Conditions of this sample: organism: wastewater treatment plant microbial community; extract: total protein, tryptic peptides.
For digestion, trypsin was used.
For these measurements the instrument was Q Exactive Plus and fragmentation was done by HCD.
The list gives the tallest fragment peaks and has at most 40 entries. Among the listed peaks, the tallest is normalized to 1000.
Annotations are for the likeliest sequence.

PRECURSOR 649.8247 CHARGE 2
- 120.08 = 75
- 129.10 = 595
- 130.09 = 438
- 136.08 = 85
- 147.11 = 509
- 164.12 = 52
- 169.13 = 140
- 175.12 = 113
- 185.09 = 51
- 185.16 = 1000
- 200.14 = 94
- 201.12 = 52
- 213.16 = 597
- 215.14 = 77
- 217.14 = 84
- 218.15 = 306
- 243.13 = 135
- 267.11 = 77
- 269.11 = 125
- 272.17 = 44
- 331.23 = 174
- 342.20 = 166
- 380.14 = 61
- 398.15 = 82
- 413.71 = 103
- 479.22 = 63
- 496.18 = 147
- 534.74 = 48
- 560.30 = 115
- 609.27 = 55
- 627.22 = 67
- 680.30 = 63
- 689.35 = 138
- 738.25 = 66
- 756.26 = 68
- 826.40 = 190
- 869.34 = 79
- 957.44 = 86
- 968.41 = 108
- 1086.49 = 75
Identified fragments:
  147.11 y1 +K
  218.15 y2 +A
  331.23 y3 +L
  560.30 y5 +ND
  689.35 y6 +E
  826.40 y7 +H
  413.71 y7 2+
  957.44 y8 +M
  479.22 y8 2+
  1086.49 y9 +E
  213.16 b2 +VL
  342.20 b3 +E
  968.41 b8
  129.10 y1-H2O
  130.09 y1-NH3
  200.14 y2-H2O
  201.12 y2-NH3
  534.74 y9-H2O 2+
  185.16 a2
  215.14 internal LE-CO
  243.13 internal LE
  267.11 internal HE
  269.11 internal MH
  380.14 internal EMH-H2O
  398.15 internal EMH
  496.18 internal HEND
Rank 1: VLEMHENDLAK (0.99)
Molecular formula: C55H91N15O19S
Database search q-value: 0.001